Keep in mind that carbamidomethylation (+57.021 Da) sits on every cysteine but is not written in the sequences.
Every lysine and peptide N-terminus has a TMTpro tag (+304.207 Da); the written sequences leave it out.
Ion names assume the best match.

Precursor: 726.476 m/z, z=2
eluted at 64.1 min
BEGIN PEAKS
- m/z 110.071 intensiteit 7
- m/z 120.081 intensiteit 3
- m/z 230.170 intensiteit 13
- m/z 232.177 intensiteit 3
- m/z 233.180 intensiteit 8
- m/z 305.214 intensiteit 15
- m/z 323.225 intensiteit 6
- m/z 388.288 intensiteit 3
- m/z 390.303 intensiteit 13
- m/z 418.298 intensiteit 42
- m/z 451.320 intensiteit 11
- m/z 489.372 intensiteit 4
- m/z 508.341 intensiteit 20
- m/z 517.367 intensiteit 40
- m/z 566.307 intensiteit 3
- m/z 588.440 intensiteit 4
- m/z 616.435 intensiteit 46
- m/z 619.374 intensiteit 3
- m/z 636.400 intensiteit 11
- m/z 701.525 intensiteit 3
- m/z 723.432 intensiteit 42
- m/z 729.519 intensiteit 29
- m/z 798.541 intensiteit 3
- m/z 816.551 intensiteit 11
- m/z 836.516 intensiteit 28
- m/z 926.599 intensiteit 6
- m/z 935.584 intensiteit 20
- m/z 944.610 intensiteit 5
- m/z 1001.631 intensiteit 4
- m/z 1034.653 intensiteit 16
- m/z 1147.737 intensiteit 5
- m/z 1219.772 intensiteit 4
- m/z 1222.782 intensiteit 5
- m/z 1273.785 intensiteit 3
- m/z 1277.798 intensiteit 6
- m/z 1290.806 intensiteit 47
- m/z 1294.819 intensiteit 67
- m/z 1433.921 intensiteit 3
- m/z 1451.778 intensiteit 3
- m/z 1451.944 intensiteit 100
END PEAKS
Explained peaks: intact tag at 305.214, a1 at 390.303, b1 at 418.298, y1 at 451.320, a2 at 489.372, y2 at 508.341, b2 at 517.367, a3 at 588.440, b3 at 616.435, y3-NH3 at 619.374, y3 at 636.400, a4 at 701.525, y4 at 723.432, b4 at 729.519, b5-H2O at 798.541, b5 at 816.551, y5 at 836.516, b6-H2O at 926.599, y6 at 935.584, b6 at 944.610, b7 at 1001.631, y7 at 1034.653, p at 1451.944
Candidates:
1. LVVISQGK | 99%
Modifications: only the fixed ones
Monoisotopic mass: 1450.9368 Da
Precursor neutral mass: 1450.937 Da
Termini: one end was not made by the enzyme

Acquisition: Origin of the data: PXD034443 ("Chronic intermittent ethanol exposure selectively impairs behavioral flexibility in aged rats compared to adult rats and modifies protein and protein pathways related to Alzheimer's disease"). Sampled organism(s): Rattus norvegicus. Recorded for this sample: material: hippocampus; time: aged (70 weeks old at start); tmt mix: ethanol gavage and water gavage rats; fraction: 21. The protease here was trypsin. The experiment used Q Exactive HF as its mass spectrometer.